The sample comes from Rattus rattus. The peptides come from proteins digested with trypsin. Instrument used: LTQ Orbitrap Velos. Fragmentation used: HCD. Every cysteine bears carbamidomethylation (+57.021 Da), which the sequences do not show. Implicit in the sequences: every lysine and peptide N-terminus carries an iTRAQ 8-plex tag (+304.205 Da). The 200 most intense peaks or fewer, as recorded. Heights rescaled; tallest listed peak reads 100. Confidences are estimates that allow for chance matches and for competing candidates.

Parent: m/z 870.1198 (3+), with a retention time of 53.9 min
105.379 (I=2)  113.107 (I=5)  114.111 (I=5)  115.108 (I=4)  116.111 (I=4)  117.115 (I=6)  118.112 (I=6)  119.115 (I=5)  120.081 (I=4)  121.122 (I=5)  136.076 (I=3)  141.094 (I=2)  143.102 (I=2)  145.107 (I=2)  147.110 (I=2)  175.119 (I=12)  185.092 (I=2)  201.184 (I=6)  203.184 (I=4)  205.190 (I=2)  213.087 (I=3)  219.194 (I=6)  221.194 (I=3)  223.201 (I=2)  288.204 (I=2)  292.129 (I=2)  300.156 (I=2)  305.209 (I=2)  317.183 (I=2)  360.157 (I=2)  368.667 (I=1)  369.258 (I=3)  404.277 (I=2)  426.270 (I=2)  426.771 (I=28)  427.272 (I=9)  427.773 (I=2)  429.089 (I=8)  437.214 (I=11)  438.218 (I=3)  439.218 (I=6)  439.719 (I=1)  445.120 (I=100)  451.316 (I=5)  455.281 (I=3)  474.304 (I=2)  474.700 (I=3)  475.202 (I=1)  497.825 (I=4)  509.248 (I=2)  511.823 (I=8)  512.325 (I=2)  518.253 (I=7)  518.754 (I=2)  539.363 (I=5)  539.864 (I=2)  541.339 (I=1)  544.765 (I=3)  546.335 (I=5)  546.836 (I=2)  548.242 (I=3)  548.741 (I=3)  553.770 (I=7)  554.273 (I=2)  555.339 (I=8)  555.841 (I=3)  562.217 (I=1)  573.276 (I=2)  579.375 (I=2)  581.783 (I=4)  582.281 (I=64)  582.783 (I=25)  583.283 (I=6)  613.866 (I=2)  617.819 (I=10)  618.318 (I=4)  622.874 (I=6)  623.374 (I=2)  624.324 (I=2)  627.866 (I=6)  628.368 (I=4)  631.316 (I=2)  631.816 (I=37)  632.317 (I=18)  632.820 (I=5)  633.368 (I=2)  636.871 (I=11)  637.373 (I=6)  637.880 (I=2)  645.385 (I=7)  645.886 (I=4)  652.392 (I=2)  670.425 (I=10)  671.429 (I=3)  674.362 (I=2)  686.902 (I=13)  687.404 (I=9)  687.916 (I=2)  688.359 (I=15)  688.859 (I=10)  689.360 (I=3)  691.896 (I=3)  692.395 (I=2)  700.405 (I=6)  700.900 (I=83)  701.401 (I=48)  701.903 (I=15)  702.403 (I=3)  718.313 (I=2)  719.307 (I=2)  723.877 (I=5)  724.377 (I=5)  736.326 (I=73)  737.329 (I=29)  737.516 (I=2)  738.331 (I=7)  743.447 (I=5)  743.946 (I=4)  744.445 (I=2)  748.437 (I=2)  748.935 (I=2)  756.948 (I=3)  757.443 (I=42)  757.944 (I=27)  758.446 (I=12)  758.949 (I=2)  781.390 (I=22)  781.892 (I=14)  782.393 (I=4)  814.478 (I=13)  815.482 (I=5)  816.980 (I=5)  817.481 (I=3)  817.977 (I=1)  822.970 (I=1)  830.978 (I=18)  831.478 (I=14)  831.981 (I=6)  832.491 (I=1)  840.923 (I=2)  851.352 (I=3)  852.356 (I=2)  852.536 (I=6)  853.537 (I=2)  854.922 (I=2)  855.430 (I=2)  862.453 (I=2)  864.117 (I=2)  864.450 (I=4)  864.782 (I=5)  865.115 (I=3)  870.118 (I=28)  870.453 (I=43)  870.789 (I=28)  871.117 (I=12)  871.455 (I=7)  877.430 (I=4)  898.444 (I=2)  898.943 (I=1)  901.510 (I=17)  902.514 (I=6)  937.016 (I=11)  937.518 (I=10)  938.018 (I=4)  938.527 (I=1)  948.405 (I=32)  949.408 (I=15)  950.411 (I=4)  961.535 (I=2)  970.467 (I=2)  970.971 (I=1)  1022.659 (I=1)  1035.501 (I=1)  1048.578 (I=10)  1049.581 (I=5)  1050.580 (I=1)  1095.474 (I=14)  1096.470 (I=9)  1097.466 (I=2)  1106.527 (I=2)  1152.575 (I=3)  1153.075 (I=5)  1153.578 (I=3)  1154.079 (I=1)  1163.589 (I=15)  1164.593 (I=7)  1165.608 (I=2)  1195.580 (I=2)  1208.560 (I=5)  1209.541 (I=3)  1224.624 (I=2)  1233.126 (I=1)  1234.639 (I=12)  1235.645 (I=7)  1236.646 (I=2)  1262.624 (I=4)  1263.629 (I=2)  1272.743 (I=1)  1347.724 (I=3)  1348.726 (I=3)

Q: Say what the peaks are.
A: [(113.11, "reporter"), (114.11, "reporter"), (115.11, "reporter"), (116.11, "reporter"), (117.12, "reporter"), (118.11, "reporter"), (119.12, "reporter"), (121.12, "reporter"), (136.08, "imm. Y"), (175.12, "y1"), (185.09, "internal PS"), (213.09, "internal PD"), (292.13, "internal YQ"), (305.21, "whole tag"), (360.16, "y6-NH3²⁺"), (368.67, "y6²⁺"), (369.26, "b1²⁺"), (426.77, "b2²⁺"), (427.27, "b2²⁺ iso1"), (427.77, "b2²⁺ iso2"), (437.21, "y3"), (438.22, "y3 iso1"), (455.28, "b3²⁺"), (474.70, "y8²⁺"), (475.20, "y8²⁺ iso1"), (511.82, "b4²⁺"), (512.33, "b4²⁺ iso1"), (546.34, "b5-H2O²⁺"), (546.84, "b5-H2O²⁺ iso1"), (548.24, "y9²⁺"), (548.74, "y9²⁺ iso1"), (555.34, "b5²⁺"), (555.84, "b5²⁺ iso1"), (562.22, "internal PSDFD"), (627.87, "b6-H2O²⁺"), (628.37, "b6-H2O²⁺ iso1"), (636.87, "b6²⁺"), (637.37, "b6²⁺ iso1"), (637.88, "b6²⁺ iso2"), (691.90, "b7-H2O²⁺"), (692.40, "b7-H2O²⁺ iso1"), (700.90, "b7²⁺"), (701.40, "b7²⁺ iso1"), (701.90, "b7²⁺ iso2"), (702.40, "b7²⁺ iso3"), (718.31, "y6-H2O"), (719.31, "y6-NH3"), (736.33, "y6"), (737.33, "y6 iso1"), (737.52, "b1"), (738.33, "y6 iso2"), (748.44, "b8-H2O²⁺"), (748.94, "b8-H2O²⁺ iso1"), (757.44, "b8²⁺"), (757.94, "b8²⁺ iso1"), (758.45, "b8²⁺ iso2"), (758.95, "b8²⁺ iso3"), (830.98, "b9²⁺"), (831.48, "b9²⁺ iso1"), (831.98, "b9²⁺ iso2"), (832.49, "b9²⁺ iso3"), (851.35, "y7"), (852.36, "y7 iso1"), (852.54, "b2"), (853.54, "b2 iso1"), (864.12, "precursor-H2O³⁺"), (864.45, "precursor-NH3³⁺"), (864.78, "precursor-NH3³⁺ iso1"), (865.12, "precursor-NH3³⁺ iso2"), (870.12, "precursor³⁺"), (870.45, "precursor³⁺ iso1"), (870.79, "precursor³⁺ iso2"), (871.12, "precursor³⁺ iso3"), (937.02, "b11²⁺"), (937.52, "b11²⁺ iso1"), (938.02, "b11²⁺ iso2"), (938.53, "b11²⁺ iso3"), (948.41, "y8"), (949.41, "y8 iso1"), (950.41, "y8 iso2"), (1022.66, "b4"), (1095.47, "y9"), (1096.47, "y9 iso1"), (1097.47, "y9 iso2"), (1208.56, "y10"), (1272.74, "b6")]

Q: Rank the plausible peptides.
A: KDGLSYQIFPDPSDFDR, 0.99

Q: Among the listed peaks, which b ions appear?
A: b1, b2, b3, b4, b5, b6, b7, b8, b9 and b11.

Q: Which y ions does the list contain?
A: y1, y3, y6, y7, y8, y9 and y10.

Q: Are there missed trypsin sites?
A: The sequence shows 1: after K1.

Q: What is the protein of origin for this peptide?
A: Protein LBH (Lbh, A0ABK0LJW8, Rattus norvegicus), residues 39 to 55.